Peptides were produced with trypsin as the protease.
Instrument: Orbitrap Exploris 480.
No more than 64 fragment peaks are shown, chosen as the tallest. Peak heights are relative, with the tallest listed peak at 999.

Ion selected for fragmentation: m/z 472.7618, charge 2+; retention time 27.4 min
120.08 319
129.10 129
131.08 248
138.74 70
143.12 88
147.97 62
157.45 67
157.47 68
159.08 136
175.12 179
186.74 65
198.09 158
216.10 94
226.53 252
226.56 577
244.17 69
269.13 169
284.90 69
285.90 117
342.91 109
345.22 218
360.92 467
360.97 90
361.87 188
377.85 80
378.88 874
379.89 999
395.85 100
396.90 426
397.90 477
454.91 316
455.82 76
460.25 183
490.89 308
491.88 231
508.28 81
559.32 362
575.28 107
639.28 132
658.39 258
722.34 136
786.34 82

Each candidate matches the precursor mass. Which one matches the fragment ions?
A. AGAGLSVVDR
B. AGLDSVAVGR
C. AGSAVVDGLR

AGSAVVDGLR, candidate C.

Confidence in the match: near certain
Annotated peaks:
y1: 175.12
b3-H2O: 198.09
b3: 216.10
b4-H2O: 269.13
y3: 345.22
y4: 460.25
y5: 559.32
y6: 658.39